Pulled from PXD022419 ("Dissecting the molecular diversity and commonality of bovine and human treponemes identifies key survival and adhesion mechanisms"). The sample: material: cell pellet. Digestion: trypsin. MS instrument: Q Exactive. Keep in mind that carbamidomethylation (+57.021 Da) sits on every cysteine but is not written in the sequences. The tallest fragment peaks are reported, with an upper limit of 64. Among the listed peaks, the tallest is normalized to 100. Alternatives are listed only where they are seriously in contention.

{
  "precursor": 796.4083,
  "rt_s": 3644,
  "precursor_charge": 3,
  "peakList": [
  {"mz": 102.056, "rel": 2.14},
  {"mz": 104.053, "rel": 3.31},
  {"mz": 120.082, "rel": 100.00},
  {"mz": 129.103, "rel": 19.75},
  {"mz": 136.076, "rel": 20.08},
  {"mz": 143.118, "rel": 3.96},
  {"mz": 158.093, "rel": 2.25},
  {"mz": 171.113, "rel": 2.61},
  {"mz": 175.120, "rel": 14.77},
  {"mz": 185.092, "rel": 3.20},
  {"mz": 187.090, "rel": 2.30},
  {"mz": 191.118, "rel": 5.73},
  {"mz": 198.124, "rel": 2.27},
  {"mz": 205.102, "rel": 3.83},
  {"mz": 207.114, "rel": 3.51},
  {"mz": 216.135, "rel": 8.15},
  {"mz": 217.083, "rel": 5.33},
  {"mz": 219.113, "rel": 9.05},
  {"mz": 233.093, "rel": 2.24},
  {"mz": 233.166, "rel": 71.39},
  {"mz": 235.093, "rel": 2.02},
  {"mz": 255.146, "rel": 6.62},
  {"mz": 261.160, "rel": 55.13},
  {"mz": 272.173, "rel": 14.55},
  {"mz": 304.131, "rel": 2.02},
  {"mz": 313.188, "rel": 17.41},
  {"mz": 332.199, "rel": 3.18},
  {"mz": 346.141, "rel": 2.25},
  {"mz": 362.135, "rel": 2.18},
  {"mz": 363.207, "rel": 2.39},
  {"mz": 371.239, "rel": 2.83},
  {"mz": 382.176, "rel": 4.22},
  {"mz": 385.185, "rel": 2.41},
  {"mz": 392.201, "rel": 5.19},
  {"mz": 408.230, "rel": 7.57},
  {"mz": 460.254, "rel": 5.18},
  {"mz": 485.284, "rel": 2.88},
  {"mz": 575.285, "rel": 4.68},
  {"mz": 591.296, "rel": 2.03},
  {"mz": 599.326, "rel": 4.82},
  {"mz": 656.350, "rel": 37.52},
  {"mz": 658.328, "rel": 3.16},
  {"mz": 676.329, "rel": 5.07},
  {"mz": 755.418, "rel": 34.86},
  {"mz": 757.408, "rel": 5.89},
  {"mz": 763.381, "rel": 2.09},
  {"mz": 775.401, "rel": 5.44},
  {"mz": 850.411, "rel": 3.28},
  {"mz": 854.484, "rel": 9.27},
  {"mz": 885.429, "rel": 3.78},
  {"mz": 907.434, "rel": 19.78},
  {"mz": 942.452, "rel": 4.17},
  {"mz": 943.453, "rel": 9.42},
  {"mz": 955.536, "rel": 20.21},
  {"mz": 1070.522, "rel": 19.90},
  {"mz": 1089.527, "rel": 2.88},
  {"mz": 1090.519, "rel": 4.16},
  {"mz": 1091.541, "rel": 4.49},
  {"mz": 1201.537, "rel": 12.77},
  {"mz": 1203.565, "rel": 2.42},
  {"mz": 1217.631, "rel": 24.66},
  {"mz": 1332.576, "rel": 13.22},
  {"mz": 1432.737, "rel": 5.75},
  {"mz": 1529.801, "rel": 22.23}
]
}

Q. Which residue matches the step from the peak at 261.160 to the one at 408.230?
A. The two peaks differ by 147.070; this matches phenylalanine (F), residue mass 147.068.

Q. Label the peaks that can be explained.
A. 175.12 y1 +R; 272.17 y2 +P; 371.24 y3 +V; 485.28 y4 +N; 599.33 y5 +N; 656.35 y6 +G; 755.42 y7 +V; 854.48 y8 +V; 955.54 y9 +T; 1217.63 y11 +FD; 1529.80 y14 +PSK; 261.16 b2 +FL; 408.23 b3 +F; 158.09 y1-NH3; 255.15 y2-NH3; 943.45 b17-NH3 2+; 233.17 a2; 185.09 PS internal; 191.12 FA-CO internal; 198.12 SK-H2O internal; 216.14 SK internal; 217.08 SE internal; 219.11 FA internal; 313.19 PSK internal; 332.20 LFA internal; 363.21 SKF internal; 382.18 FAY internal; 385.19 VGNN internal; 575.29 PSKFD internal; 676.33 PSKFDT internal; 102.06 E immonium; 120.08 F immonium; 136.08 Y immonium

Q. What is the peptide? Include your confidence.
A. FLFAYSEPSKFDTVVGNNVPR
ID confidence: near certain
Probable co-eluting peptide: FIMMYGSTAMGIDR (2+), giving 392.20 b3; 460.25 y4; 591.30 y5; 763.38 y7; 850.41 y8; 907.43 y9; 1201.54 y11; 1332.58 y12